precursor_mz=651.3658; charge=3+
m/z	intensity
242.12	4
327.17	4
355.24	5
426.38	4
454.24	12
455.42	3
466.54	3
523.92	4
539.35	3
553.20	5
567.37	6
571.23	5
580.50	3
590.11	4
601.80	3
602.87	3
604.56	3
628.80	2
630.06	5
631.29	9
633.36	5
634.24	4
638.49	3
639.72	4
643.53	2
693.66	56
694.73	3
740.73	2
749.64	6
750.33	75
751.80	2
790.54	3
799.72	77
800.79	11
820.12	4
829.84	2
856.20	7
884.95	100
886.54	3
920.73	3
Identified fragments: b3 at 242.12 | b4 at 355.24 | b5 at 454.24 | b5 M+1 at 455.42 | y10^2 at 523.92 | b6 at 567.37 | y11^2 at 580.50 | y6 at 633.36 | y13^2 at 693.66 | y14^2 at 750.33 | y15^2 at 799.72 | y16^2 at 856.20 | y17^2 at 884.95
Putative IDs:
* AIGLVIPELN(+0.98)GKLDGSAQR [70%]
* AIGLVIPELNGKLDGSAQ(+0.98)R [25%]
Measured neutral mass: 1951.076 Da

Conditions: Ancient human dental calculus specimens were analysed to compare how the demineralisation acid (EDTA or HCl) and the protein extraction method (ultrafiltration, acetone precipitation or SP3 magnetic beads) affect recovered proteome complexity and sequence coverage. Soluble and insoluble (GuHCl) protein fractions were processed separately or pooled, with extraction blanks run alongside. Conditions of this sample: organism: Homo sapiens; material: ancient dental calculus. Proteins were subjected to digestion with trypsin. Low-resolution MS/MS; allow 0.5 m/z on fragment masses.